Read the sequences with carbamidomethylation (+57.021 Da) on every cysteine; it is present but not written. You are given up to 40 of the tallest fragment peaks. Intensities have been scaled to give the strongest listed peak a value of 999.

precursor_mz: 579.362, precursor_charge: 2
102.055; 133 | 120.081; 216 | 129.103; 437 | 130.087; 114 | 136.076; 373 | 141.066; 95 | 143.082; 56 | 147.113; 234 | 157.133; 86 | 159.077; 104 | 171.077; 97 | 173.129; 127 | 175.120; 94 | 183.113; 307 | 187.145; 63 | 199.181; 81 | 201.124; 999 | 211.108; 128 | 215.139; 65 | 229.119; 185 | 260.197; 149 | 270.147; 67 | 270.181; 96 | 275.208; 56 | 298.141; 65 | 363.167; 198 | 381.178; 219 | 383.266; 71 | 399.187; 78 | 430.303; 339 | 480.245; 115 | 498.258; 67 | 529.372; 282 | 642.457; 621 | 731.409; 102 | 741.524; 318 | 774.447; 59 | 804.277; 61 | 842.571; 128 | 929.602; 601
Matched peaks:
a2 201.124
y6 642.457
y9 929.602
y1-H2O 129.103
y4 430.303
y7 741.524
y5 529.372
y1 147.113
b2 229.119
y2 260.197
a1 102.055
b2-H2O 211.108
y8 842.571
y1-NH3 130.087
int LVG 270.181
b4-H2O 399.187
int LVGL 383.266
b5-H2O 498.258
b3-H2O 298.141
Top candidate: EVSTVLVGLLK - high
Modified residues: none
Formula: C53H96N12O16
Monoisotopic mass: 1156.7067 Da
Bond coverage: 8 of 10
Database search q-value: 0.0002
Source protein: Armadillo/beta-catenin-like repeat (Tb10.61.2450, Q388H0)
Protein's organism: Trypanosoma brucei
Stretches of unproven order: E1-V2, G8-L9

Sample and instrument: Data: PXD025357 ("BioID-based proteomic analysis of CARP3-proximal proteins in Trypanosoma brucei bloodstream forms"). organism=Trypanosoma brucei. Protein digestion was performed with trypsin. Spectra from Q Exactive. The software merged each recognised isotope cluster into one peak at charge 1.